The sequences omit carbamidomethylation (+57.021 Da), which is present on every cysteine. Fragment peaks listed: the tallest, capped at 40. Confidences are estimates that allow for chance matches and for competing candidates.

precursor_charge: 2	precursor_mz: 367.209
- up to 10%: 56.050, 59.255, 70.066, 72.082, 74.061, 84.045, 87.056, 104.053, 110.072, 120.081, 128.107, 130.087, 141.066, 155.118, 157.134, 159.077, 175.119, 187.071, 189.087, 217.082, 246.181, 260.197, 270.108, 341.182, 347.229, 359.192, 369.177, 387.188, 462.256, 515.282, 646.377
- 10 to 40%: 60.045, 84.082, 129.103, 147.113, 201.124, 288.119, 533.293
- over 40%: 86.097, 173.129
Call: SLADTVK
Match probability: 99%
Mods: none; Share of listed intensity explained: 88%; Cleavages seen: 6 of 6; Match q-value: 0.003; Measured neutral mass: 732.403 Da; Residues whose order the peaks leave open: none
Labelled peaks: a2 at 173.129, Imm-L/I at 86.097, y5 at 533.293, y1 at 147.113, y1-H2O at 129.103, b2 at 201.124, internal-ADT at 288.119, a1 at 60.045, Imm-K-NH3 at 84.082, Imm-V at 72.082, y1-NH3 at 130.087, y3 at 347.229, internal-ADT-H2O at 270.108, y2 at 246.181, Imm-T at 74.061, y4 at 462.256, b4-H2O at 369.177, internal-DT at 217.082, y6 at 646.377, internal-AD at 187.071, y5-H2O at 515.282, internal-DT-CO at 189.087, b4 at 387.188, a4 at 359.192, internal-AD-CO at 159.077

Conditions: Cleavage enzyme: trypsin. Fragmentation technique: HCD.